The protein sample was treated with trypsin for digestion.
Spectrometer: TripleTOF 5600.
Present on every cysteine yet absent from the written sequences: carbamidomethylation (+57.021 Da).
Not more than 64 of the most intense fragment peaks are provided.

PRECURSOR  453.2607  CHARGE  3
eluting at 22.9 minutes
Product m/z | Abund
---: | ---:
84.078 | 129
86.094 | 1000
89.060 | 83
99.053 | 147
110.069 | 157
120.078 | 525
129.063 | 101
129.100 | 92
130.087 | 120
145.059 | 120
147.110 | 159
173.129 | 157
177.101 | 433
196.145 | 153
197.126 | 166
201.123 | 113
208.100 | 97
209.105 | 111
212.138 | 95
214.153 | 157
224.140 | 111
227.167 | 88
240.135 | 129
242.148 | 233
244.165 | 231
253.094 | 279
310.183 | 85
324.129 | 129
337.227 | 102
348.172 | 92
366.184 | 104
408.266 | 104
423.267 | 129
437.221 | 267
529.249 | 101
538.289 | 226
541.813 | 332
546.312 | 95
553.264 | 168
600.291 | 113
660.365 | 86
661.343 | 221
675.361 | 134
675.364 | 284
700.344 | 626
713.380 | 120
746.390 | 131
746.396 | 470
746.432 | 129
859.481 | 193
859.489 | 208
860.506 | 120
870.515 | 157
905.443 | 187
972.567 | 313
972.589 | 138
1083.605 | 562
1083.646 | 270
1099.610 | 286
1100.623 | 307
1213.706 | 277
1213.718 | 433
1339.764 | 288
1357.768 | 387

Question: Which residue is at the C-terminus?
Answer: K (lysine).

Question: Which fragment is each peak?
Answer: 147.110 = y1+; 310.183 = y2+; 423.267 = y3+; 212.138 = y3++; 538.289 = y4+; 675.361 = y5+; 746.390 = y6+; 859.481 = y7+; 972.567 = y8+; 1100.623 = y9+; 1213.706 = y10+; 145.059 = b2+; 130.087 = y1-NH3+; 1083.605 = y9-NH3+; 541.813 = y9-H2O++; 240.135 = b3-H2O+; 1357.768 = precursor+; 324.129 = int AHD; 366.184 = int HDL; 437.221 = int LAHD; 529.249 = int HDLY; 86.094 = immonium L/I; 110.069 = immonium H

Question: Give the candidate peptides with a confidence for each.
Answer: GSIQILAHDLYK, 0.99

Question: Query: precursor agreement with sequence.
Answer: The calculated value is m/z 453.2540, and the resulting error is +14.8 ppm.

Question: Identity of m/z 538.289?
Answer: The signal at m/z 538.289 is annotated y4+: the last 4 residues (DLYK), charge 1+.

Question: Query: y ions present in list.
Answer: y1, y2, y3, y4, y5, y6, y7, y8, y9 and y10.